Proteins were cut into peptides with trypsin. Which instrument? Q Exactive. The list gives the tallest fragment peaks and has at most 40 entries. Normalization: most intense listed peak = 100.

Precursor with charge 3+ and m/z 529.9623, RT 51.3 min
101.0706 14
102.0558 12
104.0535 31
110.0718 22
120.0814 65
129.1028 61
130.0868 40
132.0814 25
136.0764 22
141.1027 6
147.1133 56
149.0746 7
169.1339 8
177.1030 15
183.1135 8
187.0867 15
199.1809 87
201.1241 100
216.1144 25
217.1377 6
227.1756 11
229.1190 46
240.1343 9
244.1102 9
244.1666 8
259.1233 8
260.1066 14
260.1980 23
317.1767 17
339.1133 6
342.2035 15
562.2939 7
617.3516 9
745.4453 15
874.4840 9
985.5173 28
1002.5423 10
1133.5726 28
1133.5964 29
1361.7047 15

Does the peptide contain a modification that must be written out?
No.

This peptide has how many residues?
The peptide has 13 residues.

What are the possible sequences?
1. LLDIMQEKEEVLK, probability 0.99

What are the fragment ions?
ion	m/z
internal LD-CO	201.1241
a2	199.1809
y1-H2O	129.1028
y1	147.1133
internal LD	229.1190
y1-NH3	130.0868
imm(M)	104.0535
y9	1133.5964
y8-NH3	985.5173
y2	260.1980
b3	342.2035
y6	745.4453
y11	1361.7047
imm(Q)	101.0706
internal MQ	260.1066
imm(E)	102.0558
b2	227.1756
y8	1002.5423
y7	874.4840
y5	617.3516

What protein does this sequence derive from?
Isochorismatase family protein (FUT82_04275, A0A0B7GSU1, Treponema phagedenis), residues 22 to 34.

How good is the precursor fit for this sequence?
A theoretical m/z of 529.9603 puts the error at +3.9 ppm.

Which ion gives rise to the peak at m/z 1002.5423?
m/z: 1002.5423 | Ion: y8 | Description: the last 8 residues (QEKEEVLK), charge 1+

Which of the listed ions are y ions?
y1, y2, y5, y6, y7, y8, y9 and y11.